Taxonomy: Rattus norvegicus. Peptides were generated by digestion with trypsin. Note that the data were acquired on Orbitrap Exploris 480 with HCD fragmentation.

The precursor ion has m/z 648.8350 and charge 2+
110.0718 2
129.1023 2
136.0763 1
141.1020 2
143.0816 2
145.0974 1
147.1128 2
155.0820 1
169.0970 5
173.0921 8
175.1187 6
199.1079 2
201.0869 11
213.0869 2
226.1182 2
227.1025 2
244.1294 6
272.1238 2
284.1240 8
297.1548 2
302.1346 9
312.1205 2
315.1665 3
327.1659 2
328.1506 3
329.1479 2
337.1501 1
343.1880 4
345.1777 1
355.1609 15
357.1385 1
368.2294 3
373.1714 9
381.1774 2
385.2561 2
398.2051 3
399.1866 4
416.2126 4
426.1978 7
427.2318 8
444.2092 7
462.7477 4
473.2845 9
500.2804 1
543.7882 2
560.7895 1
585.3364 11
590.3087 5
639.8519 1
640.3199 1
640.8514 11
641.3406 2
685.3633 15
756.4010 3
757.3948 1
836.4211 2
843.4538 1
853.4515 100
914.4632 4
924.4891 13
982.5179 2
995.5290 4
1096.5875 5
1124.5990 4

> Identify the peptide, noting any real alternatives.
AETAAPAPDGLAGR 0.99

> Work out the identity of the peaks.
175.1187 y(1), 473.2845 y(5), 685.3633 y(7), 343.1880 y(7)++, 756.4010 y(8), 853.4515 y(9), 427.2318 y(9)++, 924.4891 y(10), 462.7477 y(10)++, 995.5290 y(11), 1096.5875 y(12), 201.0869 b(2), 302.1346 b(3), 373.1714 b(4), 444.2092 b(5), 836.4211 y(9)-NH3, 284.1240 b(3)-H2O, 355.1609 b(4)-H2O, 426.1978 b(5)-H2O, 173.0921 a(2), 345.1777 a(4), 416.2126 a(5), 640.3199 prec-NH3++, 141.1020 AP-CO internal, 143.0816 AA internal, 169.0970 AP internal, 213.0869 PD internal, 226.1182 TAA-H2O internal, 244.1294 TAA internal, 381.1774 PAPD internal